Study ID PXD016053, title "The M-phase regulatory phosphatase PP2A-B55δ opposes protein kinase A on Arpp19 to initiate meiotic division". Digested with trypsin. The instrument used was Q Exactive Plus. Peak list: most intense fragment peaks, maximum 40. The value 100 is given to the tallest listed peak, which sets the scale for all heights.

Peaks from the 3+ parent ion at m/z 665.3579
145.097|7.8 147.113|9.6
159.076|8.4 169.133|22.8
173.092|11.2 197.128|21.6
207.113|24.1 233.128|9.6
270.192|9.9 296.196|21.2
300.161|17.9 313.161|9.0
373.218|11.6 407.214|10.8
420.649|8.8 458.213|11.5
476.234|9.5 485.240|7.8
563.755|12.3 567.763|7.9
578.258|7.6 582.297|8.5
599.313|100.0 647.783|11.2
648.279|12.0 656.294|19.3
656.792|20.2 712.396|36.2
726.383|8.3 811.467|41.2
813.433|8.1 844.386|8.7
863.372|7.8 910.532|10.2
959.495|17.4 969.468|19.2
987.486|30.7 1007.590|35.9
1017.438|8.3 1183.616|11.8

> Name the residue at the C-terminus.
Arginine, i.e. R.

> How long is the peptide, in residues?
The peptide is 19 residues long.

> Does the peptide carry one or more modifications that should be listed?
Negative.

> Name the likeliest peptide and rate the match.
IRPASSNSSSPVVLPETPR - 99%

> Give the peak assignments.
159.076 int AS; 169.133 int PV-CO; 197.128 int PV; 270.192 b2+; 296.196 int PVV; 300.161 y5++; 373.218 y3+; 407.214 b8++; 485.240 y4-NH3+; 582.297 y5-NH3+; 599.313 y5+; 712.396 y6+; 726.383 b7+; 811.467 y7+; 813.433 b8+; 910.532 y8+; 959.495 a10+; 969.468 b10-H2O+; 987.486 b10+; 1007.590 y9+; 1183.616 b12+

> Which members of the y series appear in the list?
y3, y5, y6, y7, y8 and y9.

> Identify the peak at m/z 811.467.
The peak at m/z 811.467 is y7+: the last 7 residues (VLPETPR), charge 1+.

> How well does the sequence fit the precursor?
Theoretical m/z = 665.3604, thus error = -3.7 ppm.